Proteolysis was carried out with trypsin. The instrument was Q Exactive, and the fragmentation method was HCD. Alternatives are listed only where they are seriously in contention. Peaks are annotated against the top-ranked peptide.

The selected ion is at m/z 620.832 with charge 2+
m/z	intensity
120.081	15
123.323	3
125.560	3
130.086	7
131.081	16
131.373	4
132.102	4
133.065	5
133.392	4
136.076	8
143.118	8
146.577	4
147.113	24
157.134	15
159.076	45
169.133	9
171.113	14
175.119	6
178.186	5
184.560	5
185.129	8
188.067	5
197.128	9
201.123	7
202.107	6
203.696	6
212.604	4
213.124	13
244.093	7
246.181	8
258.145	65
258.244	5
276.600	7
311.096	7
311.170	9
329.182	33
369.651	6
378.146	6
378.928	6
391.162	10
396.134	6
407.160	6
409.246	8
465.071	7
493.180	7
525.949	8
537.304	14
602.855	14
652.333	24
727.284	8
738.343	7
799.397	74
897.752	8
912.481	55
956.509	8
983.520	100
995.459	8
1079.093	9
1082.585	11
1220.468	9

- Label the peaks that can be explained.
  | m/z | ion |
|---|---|
| 147.113 | y1 +K |
| 246.181 | y2 +V |
| 409.246 | y3 +Y |
| 537.304 | y4 +Q |
| 652.333 | y5 +D |
| 799.397 | y6 +F |
| 912.481 | y7 +L |
| 983.520 | y8 +A |
| 1082.585 | y9 +V |
| 159.076 | b2 +SA |
| 258.145 | b3 +V |
| 329.182 | b4 +A |
| 130.086 | y1-NH3 |
| 311.170 | b4-H2O |
| 131.081 | a2 |
| 143.118 | internal AV-CO |
| 157.134 | internal AL-CO |
| 171.113 | internal AV |
| 185.129 | internal AL |
| 244.093 | internal DQ |
| 391.162 | internal FDQ |
| 120.081 | imm F |
| 136.076 | imm Y |

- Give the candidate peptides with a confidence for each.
  SAVALFDQYVK, probability 99%

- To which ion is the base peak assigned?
  Peak at m/z 983.520, assigned y8: the last 8 residues (ALFDQYVK), charge 1+.

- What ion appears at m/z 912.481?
  m/z 912.481 corresponds to y7, i.e. the last 7 residues (LFDQYVK), charge 1+.

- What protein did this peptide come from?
  Lon protease (lon, A0A2K8UAJ6), residues 140 to 150.